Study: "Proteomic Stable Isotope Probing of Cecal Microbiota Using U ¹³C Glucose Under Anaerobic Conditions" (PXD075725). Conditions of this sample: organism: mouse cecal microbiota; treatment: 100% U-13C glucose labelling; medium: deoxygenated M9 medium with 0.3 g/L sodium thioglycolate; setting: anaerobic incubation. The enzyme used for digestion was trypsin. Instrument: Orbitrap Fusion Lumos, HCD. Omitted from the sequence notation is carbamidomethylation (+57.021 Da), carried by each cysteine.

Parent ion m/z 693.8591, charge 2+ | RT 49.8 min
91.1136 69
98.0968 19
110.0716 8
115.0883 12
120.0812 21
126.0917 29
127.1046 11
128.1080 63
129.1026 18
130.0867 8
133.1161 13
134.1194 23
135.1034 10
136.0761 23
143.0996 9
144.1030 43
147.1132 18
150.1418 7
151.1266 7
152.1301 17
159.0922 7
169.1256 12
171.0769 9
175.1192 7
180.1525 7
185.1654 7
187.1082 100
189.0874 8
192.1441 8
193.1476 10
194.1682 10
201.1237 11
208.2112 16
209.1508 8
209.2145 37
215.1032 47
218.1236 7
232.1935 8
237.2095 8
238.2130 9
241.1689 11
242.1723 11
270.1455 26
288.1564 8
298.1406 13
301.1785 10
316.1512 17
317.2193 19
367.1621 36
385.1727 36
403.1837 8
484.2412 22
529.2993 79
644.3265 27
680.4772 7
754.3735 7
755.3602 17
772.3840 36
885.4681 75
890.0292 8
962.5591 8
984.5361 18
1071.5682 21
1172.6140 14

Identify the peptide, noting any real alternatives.
DVTSVLQDPDGLK (0.99)

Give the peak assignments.
a2 = 187.1082 | y5 = 529.2993 | y8 = 885.4681 | b2 = 215.1032 | b4-H2O = 385.1727 | y7 = 772.3840 | y6 = 644.3265 | b5-H2O = 484.2412 | y10 = 1071.5682 | y3 = 317.2193 | y1 = 147.1132 | y1-H2O = 129.1026 | y9 = 984.5361 | b3 = 316.1512 | y7-NH3 = 755.3602 | y11 = 1172.6140 | b3-H2O = 298.1406 | int. VT = 201.1237 | int. TS-H2O = 171.0769 | int. TS = 189.0874 | a3 = 288.1564 | y1-NH3 = 130.0867 | b4 = 403.1837 | y7-H2O = 754.3735

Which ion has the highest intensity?
What appears at m/z 187.1082 is a2, namely the first 2 residues (DV), charge 1+, minus CO.

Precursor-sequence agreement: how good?
m/z (calc) = 693.8592; error = -0.1 ppm.

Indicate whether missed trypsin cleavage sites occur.
No missed cleavages.

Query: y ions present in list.
y1, y3, y5, y6, y7, y8, y9, y10 and y11.